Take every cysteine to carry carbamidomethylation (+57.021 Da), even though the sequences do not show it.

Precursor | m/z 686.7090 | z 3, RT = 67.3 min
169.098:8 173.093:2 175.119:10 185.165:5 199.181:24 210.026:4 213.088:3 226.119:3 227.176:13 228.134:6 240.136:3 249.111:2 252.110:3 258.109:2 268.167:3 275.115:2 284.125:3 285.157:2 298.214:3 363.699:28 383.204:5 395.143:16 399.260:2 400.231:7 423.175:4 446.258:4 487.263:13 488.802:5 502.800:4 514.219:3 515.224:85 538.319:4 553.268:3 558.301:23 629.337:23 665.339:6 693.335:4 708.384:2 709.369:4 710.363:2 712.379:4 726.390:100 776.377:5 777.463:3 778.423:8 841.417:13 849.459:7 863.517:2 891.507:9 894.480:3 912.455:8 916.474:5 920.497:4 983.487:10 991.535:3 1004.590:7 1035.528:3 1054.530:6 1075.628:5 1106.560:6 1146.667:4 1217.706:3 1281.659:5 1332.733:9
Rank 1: LLATLQHNLAAADPAASPQR
Certainty: confident
Other possibilities: -
PTMs: none
Theoretical neutral mass: 2057.1018 Da
Precursor error: +1.6 ppm
Matched intensity: 67%
Bond coverage: 15 of 19
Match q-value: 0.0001
Observed mass: 2057.105 Da
Residues the ladder does not order: L5-H7, P18-Q19
Fragment ions:
y7+: 726.390
y7++: 363.699
a2+: 199.181
y5+: 558.301
y6+: 629.337
b2+: 227.176
y8+: 841.417
y4+: 487.263
y1+: 175.119
y10+: 983.487
b8+: 891.507
b13+: 1332.733
internal-PA: 169.098
y9+: 912.455
b9+: 1004.590
y3+: 400.231
y11+: 1054.530
internal-NL: 228.134
b10+: 1075.628
y3-NH3+: 383.204
y18++: 916.474
y13+: 1281.659
b10++: 538.319
b9++: 502.800
b11+: 1146.667
b8++: 446.258
y7-NH3+: 709.369
internal-PAA: 240.136
internal-ADP: 284.125
internal-HN: 252.110
b12+: 1217.706
b7+: 777.463
internal-PQ: 226.119
internal-DP: 213.088
b3+: 298.214
internal-AAD: 258.109
y7-H2O+: 708.384
b4+: 399.260
internal-AT: 173.093
a8+: 863.517

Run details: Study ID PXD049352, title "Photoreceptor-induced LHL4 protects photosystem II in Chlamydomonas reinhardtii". Biological source: Chlamydomonas reinhardtii. Cleaved with trypsin. MS used: Orbitrap Exploris 480.